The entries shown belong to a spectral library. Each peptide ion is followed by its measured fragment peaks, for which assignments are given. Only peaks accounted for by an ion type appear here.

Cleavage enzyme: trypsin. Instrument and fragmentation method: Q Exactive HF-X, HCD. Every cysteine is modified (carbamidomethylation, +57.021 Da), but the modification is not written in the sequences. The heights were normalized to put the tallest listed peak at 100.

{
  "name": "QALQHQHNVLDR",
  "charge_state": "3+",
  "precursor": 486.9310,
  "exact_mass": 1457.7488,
  "ions": [
  {"mz": 101.0725, "intensity": 15, "ann": "a1+"},
  {"mz": 110.0731, "intensity": 31, "ann": "imm H"},
  {"mz": 172.1105, "intensity": 11, "ann": "a2+"},
  {"mz": 175.1214, "intensity": 34, "ann": "y1+"},
  {"mz": 182.0947, "intensity": 8, "ann": "b2-H2O+"},
  {"mz": 377.2076, "intensity": 12, "ann": "y6++"},
  {"mz": 403.2364, "intensity": 24, "ann": "y3+"},
  {"mz": 413.7099, "intensity": 6, "ann": "b7-NH3++"},
  {"mz": 423.2422, "intensity": 6, "ann": "b4-H2O+"},
  {"mz": 432.2333, "intensity": 14, "ann": "y7-H2O++"},
  {"mz": 470.2383, "intensity": 9, "ann": "b8-H2O++"},
  {"mz": 470.7296, "intensity": 20, "ann": "b8-NH3++"},
  {"mz": 480.9266, "intensity": 69, "ann": "parent-H2O+++"},
  {"mz": 481.2585, "intensity": 100, "ann": "parent-NH3+++"},
  {"mz": 502.3061, "intensity": 20, "ann": "y4+"},
  {"mz": 509.7706, "intensity": 25, "ann": "y8++"},
  {"mz": 561.2892, "intensity": 6, "ann": "b5-NH3+"},
  {"mz": 564.7927, "intensity": 8, "ann": "y9-H2O++"},
  {"mz": 565.2903, "intensity": 20, "ann": "y9-NH3++"},
  {"mz": 616.3495, "intensity": 29, "ann": "y5+"},
  {"mz": 630.3416, "intensity": 12, "ann": "y10++"},
  {"mz": 665.8578, "intensity": 9, "ann": "y11++"},
  {"mz": 689.3491, "intensity": 6, "ann": "b6-NH3+"},
  {"mz": 753.4106, "intensity": 18, "ann": "y6+"},
  {"mz": 881.4627, "intensity": 6, "ann": "y7+"}
]
}
Assignment confidence: 0.99

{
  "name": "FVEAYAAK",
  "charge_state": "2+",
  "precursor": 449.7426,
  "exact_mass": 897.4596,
  "ions": [
  {"mz": 120.0826, "intensity": 100, "ann": "imm F"},
  {"mz": 129.1041, "intensity": 53, "ann": "y1-H2O+"},
  {"mz": 130.0883, "intensity": 14, "ann": "y1-NH3+"},
  {"mz": 136.0776, "intensity": 63, "ann": "imm Y"},
  {"mz": 147.1148, "intensity": 20, "ann": "y1+"},
  {"mz": 200.1420, "intensity": 6, "ann": "y2-H2O+"},
  {"mz": 218.1529, "intensity": 11, "ann": "y2+"},
  {"mz": 219.1521, "intensity": 54, "ann": "a2+"},
  {"mz": 247.1473, "intensity": 9, "ann": "b2+"},
  {"mz": 289.1906, "intensity": 10, "ann": "y3+"},
  {"mz": 346.1445, "intensity": 5, "ann": "EAY-H2O internal"},
  {"mz": 364.1555, "intensity": 6, "ann": "EAY internal"},
  {"mz": 452.2563, "intensity": 7, "ann": "y4+"},
  {"mz": 523.2957, "intensity": 8, "ann": "y5+"},
  {"mz": 634.3276, "intensity": 7, "ann": "y6-H2O+"},
  {"mz": 652.3384, "intensity": 34, "ann": "y6+"},
  {"mz": 734.3639, "intensity": 14, "ann": "b7-H2O+"},
  {"mz": 751.4072, "intensity": 9, "ann": "y7+"}
]
}
Assignment confidence: 0.99